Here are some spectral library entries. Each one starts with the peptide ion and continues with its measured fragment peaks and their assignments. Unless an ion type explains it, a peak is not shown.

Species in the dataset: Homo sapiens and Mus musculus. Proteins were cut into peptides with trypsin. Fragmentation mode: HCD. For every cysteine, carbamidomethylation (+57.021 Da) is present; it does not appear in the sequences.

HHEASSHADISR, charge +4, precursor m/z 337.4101
m=102.055;h=231 "immonium E"
m=110.072;h=999 "immonium H"
m=112.087;h=62 "immonium R-NH3"
m=138.066;h=145 "b2++"
m=158.093;h=64 "y1-NH3"
m=175.119;h=249 "y1"
m=202.587;h=88 "b3++"
m=245.125;h=94 "y2-NH3"
m=247.131;h=70 "a2"
m=262.151;h=240 "y2"
m=262.781;h=57 "b7+++"
m=275.125;h=418 "b2"
m=349.683;h=195 "y6++"
m=375.235;h=287 "y3"
m=386.157;h=142 "b3-H2O"
m=404.169;h=59 "b3"
m=436.715;h=54 "y8++"
m=490.263;h=296 "y4"
m=561.299;h=275 "y5"
Confidence in the match: 99%

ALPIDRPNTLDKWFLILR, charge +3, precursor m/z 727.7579
m=120.081;h=999 "immonium F"
m=157.134;h=632 "a2"
m=159.092;h=83 "immonium W"
m=175.119;h=130 "y1"
m=185.129;h=125 "b2"
m=244.130;h=52 "internal-DK"
m=401.287;h=61 "y3"
m=482.272;h=65 "internal-PIDR"
m=488.314;h=32 "y7++"
m=514.372;h=136 "y4"
m=661.444;h=297 "y5"
m=666.383;h=280 "b6"
m=669.357;h=54 "internal-PNTLDK"
m=836.487;h=67 "y13++"
m=847.520;h=297 "y6"
m=894.006;h=87 "y14++"
m=950.549;h=117 "y15++"
m=975.614;h=109 "y7"
m=990.566;h=102 "y16-NH3++"
m=999.074;h=726 "y16++"
m=1090.639;h=87 "y8"
m=1515.878;h=31 "y12"
m=1516.879;h=32 "y12 13C"
Confidence in the match: 99%